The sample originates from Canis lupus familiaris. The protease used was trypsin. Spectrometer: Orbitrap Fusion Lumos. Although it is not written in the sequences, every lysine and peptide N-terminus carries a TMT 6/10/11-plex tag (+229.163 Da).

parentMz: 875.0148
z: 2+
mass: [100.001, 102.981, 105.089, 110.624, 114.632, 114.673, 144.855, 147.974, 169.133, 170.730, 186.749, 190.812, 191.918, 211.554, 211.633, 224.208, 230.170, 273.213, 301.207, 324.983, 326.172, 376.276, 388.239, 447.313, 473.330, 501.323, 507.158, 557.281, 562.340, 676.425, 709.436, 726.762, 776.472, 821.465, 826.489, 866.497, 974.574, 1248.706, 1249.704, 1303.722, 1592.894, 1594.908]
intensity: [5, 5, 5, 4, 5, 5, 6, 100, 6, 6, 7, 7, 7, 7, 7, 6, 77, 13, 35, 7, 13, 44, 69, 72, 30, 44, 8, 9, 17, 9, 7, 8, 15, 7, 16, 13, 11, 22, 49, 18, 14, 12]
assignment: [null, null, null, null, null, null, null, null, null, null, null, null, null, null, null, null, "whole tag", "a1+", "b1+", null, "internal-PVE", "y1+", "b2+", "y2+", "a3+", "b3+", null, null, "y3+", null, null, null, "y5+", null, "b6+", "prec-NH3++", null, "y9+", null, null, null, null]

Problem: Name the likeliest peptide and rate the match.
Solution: ASLPVEFTIDAK
Confidence in the match: 0.99

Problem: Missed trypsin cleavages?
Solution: Zero missed sites.

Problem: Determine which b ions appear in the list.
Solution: b1, b2, b3 and b6.